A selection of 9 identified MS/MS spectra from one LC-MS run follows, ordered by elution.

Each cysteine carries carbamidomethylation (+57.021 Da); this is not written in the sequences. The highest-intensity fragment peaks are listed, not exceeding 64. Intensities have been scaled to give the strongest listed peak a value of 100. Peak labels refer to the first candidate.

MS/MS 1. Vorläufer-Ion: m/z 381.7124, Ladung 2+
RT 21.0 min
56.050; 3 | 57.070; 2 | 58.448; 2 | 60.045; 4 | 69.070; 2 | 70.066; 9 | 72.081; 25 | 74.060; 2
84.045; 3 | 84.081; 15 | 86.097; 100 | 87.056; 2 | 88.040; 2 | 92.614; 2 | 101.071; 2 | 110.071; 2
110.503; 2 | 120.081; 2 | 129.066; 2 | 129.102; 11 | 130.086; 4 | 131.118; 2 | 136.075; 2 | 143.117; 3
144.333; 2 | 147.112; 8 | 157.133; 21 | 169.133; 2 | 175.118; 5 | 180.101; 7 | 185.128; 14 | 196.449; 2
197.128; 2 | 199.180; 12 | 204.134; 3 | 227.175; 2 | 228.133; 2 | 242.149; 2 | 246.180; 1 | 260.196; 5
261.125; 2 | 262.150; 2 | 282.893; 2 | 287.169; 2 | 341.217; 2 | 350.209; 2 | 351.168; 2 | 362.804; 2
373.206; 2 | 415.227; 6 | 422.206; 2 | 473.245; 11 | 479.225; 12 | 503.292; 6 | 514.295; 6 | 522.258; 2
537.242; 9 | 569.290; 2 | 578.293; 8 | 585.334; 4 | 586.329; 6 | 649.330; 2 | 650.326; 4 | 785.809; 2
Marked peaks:
- y1, 147.112
- y2, 204.134
- y3, 351.168
- y4, 422.206
- y5, 479.225
- y6, 578.293
- y7, 649.330
- b2, 185.128
- b4, 341.217
- y1-H2O, 129.102
- y1-NH3, 130.086
- y3-CH4SO, 287.169
- y5-CH4SO, 415.227
- y6-CH4SO, 514.295
- y7-CH4SO, 585.334
- a2, 157.133
- internal-GA-CO, 101.071
- internal-GA, 129.066
- internal-AVG, 228.133
- imm V, 72.081
- imm K-NH3, 84.081
- imm L/I, 86.097
Best match: LAVGAM[Oxidation]GK
Match confidence: 0.99
Elemental formula: C32H59N9O10S | Protein's organism: Sparus aurata

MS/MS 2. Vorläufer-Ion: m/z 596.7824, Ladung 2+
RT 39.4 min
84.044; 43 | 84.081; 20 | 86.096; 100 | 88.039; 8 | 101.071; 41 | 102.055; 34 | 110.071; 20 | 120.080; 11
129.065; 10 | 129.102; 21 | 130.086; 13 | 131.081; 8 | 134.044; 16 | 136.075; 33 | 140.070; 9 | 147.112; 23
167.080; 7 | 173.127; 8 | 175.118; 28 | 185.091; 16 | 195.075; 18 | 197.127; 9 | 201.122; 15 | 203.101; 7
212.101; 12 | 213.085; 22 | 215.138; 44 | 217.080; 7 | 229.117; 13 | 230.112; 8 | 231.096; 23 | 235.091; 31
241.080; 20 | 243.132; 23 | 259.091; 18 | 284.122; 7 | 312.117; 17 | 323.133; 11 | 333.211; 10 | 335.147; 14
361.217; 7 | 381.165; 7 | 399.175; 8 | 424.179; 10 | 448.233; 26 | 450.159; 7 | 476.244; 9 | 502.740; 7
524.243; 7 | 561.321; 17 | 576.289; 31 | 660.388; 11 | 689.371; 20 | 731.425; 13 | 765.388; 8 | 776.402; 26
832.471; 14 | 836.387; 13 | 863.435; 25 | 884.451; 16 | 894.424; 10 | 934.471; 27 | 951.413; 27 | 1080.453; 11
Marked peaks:
- y1, 175.118
- y2, 335.147
- y3, 448.233
- y4, 576.289
- y5, 689.371
- y6, 776.402
- y7, 863.435
- y8, 934.471
- b2, 259.091
- b2-H2O, 241.080
- b3-H2O, 312.117
- a1, 102.055
- a2, 231.096
- imm E-H2O, 84.044
- imm L/I, 86.096
- imm Q, 101.071
Best match: EEASSLQLCR
Match confidence: 0.99
Elemental formula: C47H81N15O19S | Protein's organism: Sparus aurata

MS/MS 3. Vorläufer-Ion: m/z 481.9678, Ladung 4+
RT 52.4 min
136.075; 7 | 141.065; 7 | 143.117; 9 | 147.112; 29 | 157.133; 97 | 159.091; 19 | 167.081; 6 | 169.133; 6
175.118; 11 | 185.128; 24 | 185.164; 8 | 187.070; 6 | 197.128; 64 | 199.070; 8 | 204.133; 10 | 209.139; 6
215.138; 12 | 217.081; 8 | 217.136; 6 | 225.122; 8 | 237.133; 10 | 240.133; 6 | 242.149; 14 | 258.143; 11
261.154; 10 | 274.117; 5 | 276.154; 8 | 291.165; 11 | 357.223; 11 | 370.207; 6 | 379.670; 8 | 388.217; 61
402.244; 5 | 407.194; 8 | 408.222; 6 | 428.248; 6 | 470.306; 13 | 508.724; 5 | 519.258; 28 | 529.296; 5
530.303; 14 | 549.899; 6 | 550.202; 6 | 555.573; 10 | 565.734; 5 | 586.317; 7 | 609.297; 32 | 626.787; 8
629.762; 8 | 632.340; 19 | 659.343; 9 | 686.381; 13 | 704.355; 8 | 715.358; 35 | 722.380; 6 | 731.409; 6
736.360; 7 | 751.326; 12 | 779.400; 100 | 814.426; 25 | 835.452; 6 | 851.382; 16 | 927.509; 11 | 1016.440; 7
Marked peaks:
- y1, 147.112
- y2, 276.154
- y3, 407.194
- y6, 751.326
- y8, 1016.440
- y8^2, 508.724
- y10^2, 626.787
- y2-H2O, 258.143
- b2-H2O, 225.122
- a2, 215.138
- imm W, 159.091
Best match: ELEDWHVHQSEQMEK
Match confidence: 0.90
Elemental formula: C82H121N23O29S | Protein's organism: Sparus aurata
Looks chimeric with: KGEITGEVLMPSGK/3 at m/z 482.59, with y2 204.133, y3 291.165, y4 388.217, b4 428.248, y5 519.258, b5 529.296, b6 586.317, y6 632.340, b7 715.358, y7 731.409, b8 814.426, b9 927.509

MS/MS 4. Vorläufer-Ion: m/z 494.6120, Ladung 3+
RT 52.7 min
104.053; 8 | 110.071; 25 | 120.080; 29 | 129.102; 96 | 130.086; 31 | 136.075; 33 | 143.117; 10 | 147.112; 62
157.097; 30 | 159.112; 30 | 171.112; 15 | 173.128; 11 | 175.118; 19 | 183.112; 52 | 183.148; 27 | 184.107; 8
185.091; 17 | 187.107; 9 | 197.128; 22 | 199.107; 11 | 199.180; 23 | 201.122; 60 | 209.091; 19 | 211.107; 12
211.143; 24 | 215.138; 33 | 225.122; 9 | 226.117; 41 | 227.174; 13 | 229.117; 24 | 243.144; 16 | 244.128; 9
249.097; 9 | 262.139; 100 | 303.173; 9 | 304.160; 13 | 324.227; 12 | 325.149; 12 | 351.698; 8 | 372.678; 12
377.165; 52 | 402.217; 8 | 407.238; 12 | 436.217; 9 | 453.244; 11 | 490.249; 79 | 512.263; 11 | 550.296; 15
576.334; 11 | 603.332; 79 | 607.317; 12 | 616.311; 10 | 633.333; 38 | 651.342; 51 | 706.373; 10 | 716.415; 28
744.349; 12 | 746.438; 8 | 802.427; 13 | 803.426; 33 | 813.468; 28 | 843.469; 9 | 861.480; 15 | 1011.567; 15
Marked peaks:
- y1, 147.112
- y2, 262.139
- y3, 377.165
- y4, 490.249
- y5, 603.332
- y6, 716.415
- y7, 813.468
- y7^2, 407.238
- y9, 1011.567
- b2, 229.117
- y1-H2O, 129.102
- y1-NH3, 130.086
- y2-H2O, 244.128
- b2-H2O, 211.107
- b3-H2O, 325.149
- b4-H2O, 453.244
- b5-H2O, 550.296
- b6-H2O, 651.342
- b8-H2O, 861.480
- a2, 201.122
- internal-PT-CO, 171.112
- internal-PL-CO, 183.148
- internal-PT, 199.107
- internal-LI-CO, 199.180
- internal-PL, 211.143
- internal-LI, 227.174
- internal-NK, 243.144
- internal-PLI, 324.227
Best match: EVNKPTPLILDDK
Match confidence: 0.99
Elemental formula: C66H112N16O22 | Protein's organism: Sparus aurata

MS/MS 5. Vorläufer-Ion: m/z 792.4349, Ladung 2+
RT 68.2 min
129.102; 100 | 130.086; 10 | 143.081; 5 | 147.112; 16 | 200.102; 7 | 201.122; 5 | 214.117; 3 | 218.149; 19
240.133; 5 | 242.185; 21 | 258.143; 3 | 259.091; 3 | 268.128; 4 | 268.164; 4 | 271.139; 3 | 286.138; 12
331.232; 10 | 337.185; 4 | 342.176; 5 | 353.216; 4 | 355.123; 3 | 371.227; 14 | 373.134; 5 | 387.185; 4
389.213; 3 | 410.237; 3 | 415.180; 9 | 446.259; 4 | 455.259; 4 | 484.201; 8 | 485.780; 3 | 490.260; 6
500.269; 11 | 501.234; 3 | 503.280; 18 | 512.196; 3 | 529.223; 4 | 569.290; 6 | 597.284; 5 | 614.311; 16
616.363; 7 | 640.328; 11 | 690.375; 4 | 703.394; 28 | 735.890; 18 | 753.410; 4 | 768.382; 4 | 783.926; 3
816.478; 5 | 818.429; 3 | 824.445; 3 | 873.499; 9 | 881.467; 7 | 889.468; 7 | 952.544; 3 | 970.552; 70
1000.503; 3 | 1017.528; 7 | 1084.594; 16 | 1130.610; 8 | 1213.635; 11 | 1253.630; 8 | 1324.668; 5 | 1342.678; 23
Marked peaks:
- y1, 147.112
- y2, 218.149
- y3, 331.232
- y4, 446.259
- y5, 503.280
- y6, 616.363
- y7, 703.394
- y8, 816.478
- y9, 873.499
- y10, 970.552
- y10^2, 485.780
- y11, 1084.594
- y12, 1213.635
- y13, 1342.678
- y14^2, 735.890
- b2, 242.185
- b3, 371.227
- b4, 500.269
- b5, 614.311
- b7, 768.382
- b8, 881.467
- b12, 1253.630
- y1-H2O, 129.102
- y1-NH3, 130.086
- y2-NH3, 201.122
- y10-H2O, 952.544
- y13-H2O, 1324.668
- b3-H2O, 353.216
- b5-NH3, 597.284
- internal-KE-H2O, 240.133
- internal-KE, 258.143
- internal-EE, 259.091
- internal-PGI, 268.164
- internal-IGD, 286.138
- internal-EEN-H2O, 355.123
- internal-EEN, 373.134
- internal-KEE, 387.185
Best match: IKEENPGISIGDIAK
Match confidence: 0.99
Elemental formula: C69H118N18O24 | Protein's organism: Sparus aurata

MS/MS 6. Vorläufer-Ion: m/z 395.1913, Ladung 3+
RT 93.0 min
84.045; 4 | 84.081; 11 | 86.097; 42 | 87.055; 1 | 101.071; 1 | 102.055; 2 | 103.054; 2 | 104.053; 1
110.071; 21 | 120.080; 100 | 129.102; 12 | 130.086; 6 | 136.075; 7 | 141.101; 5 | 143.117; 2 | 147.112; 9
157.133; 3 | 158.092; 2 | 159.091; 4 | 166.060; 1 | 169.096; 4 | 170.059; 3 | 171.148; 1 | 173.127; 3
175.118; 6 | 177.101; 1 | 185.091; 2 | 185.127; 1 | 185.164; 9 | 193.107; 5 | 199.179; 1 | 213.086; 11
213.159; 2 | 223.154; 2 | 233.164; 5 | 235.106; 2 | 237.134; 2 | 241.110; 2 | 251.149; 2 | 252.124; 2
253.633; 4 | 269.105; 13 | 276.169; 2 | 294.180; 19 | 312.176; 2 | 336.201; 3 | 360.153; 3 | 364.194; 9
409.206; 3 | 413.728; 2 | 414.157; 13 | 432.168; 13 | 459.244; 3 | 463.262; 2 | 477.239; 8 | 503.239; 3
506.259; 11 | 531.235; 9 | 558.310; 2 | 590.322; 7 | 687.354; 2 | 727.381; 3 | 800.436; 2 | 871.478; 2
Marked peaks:
- y1, 147.112
- y2, 294.180
- y3, 409.206
- y4, 506.259
- y4^2, 253.633
- b2, 269.105
- b3, 432.168
- b4, 531.235
- y1-H2O, 129.102
- y1-NH3, 130.086
- y2-H2O, 276.169
- b3-H2O, 414.157
- a2, 241.110
- a4, 503.239
- internal-PD-CO, 185.091
- internal-PD, 213.086
- internal-FPD, 360.153
- imm K-NH3, 84.081
- imm M, 104.053
- imm H, 110.071
- imm F, 120.080
- imm Y, 136.075
Best match: HMYVFPDFK
Match confidence: 0.99
Elemental formula: C58H78N12O13S | Protein's organism: Sparus aurata

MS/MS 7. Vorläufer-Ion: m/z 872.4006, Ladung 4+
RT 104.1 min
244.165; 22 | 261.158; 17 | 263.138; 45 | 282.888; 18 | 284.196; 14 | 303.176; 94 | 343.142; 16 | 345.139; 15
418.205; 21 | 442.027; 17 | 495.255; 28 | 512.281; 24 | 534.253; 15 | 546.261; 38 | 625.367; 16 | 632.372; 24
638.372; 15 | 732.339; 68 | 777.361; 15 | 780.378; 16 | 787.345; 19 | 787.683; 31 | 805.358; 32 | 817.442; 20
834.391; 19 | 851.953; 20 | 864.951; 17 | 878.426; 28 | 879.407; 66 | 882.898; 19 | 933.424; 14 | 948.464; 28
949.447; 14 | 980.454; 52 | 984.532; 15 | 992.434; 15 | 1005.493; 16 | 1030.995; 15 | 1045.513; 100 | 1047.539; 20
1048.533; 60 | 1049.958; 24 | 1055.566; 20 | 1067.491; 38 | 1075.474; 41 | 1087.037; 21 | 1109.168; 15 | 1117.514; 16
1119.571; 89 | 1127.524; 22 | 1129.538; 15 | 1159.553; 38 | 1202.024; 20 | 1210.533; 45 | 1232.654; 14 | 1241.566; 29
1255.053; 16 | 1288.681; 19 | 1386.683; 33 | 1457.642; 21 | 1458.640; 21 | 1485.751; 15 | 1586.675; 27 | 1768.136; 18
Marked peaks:
- y2, 303.176
- y3, 418.205
- y4, 546.261
- y5, 732.339
- y6, 879.407
- y7, 980.454
- y8, 1127.524
- y9, 1241.566
- y11, 1457.642
- y12, 1586.675
- y20^2, 1210.533
- y27^3, 1075.474
- b2, 263.138
- b9, 1067.491
- b21^3, 787.345
- y20-NH3^2, 1202.024
- internal-SEQ, 345.139
- b21^3 iso1, 787.683
- y11 iso1, 1458.640
Best match: YVSEQVSHHPPISACHAESENFTFWQDQR
Match confidence: 0.90
Elemental formula: C153H216N44O49S | Protein's organism: Sparus aurata

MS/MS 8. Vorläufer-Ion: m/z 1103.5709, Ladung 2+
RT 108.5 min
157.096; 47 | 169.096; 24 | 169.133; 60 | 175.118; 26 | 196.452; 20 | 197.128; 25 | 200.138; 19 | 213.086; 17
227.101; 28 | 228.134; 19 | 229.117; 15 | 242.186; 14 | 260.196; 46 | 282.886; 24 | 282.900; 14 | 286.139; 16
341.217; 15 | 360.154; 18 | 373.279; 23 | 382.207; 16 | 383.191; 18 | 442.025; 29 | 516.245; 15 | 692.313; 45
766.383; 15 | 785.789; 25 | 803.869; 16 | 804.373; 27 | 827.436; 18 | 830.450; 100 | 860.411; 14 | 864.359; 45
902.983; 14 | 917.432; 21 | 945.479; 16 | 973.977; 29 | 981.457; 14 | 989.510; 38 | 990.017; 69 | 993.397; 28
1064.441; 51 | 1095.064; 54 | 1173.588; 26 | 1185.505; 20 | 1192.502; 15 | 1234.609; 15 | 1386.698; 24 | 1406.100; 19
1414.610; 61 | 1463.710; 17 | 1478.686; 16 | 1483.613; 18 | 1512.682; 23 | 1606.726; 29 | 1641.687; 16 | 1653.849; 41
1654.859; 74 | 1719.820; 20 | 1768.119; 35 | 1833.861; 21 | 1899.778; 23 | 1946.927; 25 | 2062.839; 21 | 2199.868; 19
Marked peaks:
- y2, 260.196
- y3, 373.279
- y17^2, 989.510
- b2, 229.117
- b3, 286.139
- b11, 1234.609
- b14, 1606.726
- b14^2, 803.869
- b15, 1719.820
- b15^2, 860.411
- b16, 1833.861
- b16^2, 917.432
- b17, 1946.927
- b17^2, 973.977
- y2-H2O, 242.186
- y14-NH3^2, 827.436
- p-NH3^2, 1095.064
- internal-LNL, 341.217
- b14^2 iso1, 804.373
- y17^2 iso1, 990.017
Best match: LDGSYTEAIRQNEELNLLK
Match confidence: 0.90
Elemental formula: C95H156N26O34 | Protein's organism: Sparus aurata

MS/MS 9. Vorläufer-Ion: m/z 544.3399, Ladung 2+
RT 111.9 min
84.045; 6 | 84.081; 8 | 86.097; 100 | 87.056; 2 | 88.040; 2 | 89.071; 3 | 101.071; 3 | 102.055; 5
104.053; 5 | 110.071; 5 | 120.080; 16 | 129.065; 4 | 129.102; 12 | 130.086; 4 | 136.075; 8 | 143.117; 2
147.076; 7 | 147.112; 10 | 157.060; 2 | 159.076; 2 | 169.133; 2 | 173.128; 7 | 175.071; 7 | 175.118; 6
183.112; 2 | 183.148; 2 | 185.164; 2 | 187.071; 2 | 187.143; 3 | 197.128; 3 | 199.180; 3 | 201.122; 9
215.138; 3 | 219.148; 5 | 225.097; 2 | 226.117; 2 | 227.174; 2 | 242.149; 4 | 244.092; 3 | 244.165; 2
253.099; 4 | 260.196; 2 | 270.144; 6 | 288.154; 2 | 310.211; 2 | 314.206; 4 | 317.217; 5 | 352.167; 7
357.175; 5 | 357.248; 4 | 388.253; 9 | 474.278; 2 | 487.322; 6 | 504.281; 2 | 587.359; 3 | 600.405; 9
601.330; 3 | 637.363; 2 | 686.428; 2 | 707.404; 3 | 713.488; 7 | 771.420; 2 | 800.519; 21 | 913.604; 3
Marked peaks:
- y1, 147.112
- y2, 260.196
- y3, 317.217
- y4, 388.253
- y5, 487.322
- y5^2, 244.165
- y6, 600.405
- y7, 713.488
- y7^2, 357.248
- y8, 800.519
- y9, 913.604
- b2, 175.071
- b3, 288.154
- y1-H2O, 129.102
- y1-NH3, 130.086
- b2-H2O, 157.060
- b3-H2O, 270.144
- b4-H2O, 357.175
- a2, 147.076
- internal-AG-CO, 101.071
- internal-AG, 129.065
- internal-SI-CO, 173.128
- internal-SI-H2O, 183.112
- internal-LL-CO, 199.180
- internal-SI, 201.122
- internal-LL, 227.174
- internal-AGL, 242.149
- internal-ISL, 314.206
- imm K-NH3, 84.081
- imm L/I, 86.097
Best match: SSISLLVAGLK
Match confidence: 0.99
Elemental formula: C49H90N12O15 | Protein's organism: Sparus aurata

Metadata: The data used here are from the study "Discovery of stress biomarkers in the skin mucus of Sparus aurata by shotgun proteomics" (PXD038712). Sample origin: Sparus aurata. Conditions of this sample: material: skin mucus; treatment: hypoxia. Digestion protease: trypsin. Measured on Q Exactive.